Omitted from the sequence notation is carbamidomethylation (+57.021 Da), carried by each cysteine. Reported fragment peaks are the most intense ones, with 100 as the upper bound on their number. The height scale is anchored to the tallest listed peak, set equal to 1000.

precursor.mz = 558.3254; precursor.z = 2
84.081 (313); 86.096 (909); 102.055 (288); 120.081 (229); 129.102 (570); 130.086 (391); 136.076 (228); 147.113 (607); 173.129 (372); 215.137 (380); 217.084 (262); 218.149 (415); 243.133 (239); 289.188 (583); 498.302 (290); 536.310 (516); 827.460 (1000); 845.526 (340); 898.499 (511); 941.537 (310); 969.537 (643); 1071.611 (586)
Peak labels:
imm K-NH3 84.081
imm L/I 86.096
imm E 102.055
y1-H2O 129.102
y1-NH3 130.086
y1 147.113
internal IE-CO 215.137
y2 218.149
internal IE 243.133
y3 289.188
b4 498.302
b7 827.460
b8 898.499
y9-H2O 941.537
b9 969.537
Peptide: RLLDSIEAAK (prob. 90%)
Theoretical neutral mass: 1114.6346 Da; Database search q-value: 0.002; Measured neutral mass: 1114.636 Da

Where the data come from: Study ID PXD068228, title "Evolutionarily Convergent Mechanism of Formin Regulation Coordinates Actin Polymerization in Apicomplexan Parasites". In terms of species, the sample is from Toxoplasma gondii ME49. The sample: strain: ME49; extract: in-gel tryptic digest. Protein digestion was performed with trypsin. Instrument for these spectra: Orbitrap Eclipse.